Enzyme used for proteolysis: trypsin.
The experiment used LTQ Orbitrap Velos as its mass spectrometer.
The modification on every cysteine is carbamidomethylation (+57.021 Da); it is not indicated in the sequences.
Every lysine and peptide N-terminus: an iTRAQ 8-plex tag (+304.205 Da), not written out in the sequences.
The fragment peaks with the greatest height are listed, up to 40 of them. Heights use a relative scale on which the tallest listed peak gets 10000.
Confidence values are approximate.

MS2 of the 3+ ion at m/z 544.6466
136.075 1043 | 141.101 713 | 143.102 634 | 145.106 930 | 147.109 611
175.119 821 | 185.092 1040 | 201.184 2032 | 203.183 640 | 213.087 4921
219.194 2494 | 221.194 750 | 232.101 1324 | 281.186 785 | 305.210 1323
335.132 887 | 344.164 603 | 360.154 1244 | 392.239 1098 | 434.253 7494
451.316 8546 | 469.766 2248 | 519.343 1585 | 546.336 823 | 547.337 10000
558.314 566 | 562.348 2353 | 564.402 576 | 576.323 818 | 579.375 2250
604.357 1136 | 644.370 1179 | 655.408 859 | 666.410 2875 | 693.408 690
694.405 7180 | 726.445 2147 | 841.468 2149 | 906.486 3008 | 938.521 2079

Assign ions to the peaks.
int(PD-CO) = 185.092, int(PD) = 213.087, intact tag = 305.210, int(FPD) = 360.154, b1 = 434.253, y1 = 451.316, y5^2+ = 469.766, a2 = 519.343, b2 = 547.337, y2-NH3 = 562.348, y2 = 579.375, a3 = 666.410, b3 = 694.405, y3 = 726.445, y4 = 841.468, b5 = 906.486, y5 = 938.521

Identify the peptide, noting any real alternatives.
ELFPDFQK, probability 99%

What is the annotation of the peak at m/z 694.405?
m/z 694.405 represents b3, namely the first 3 residues (ELF), charge 1+.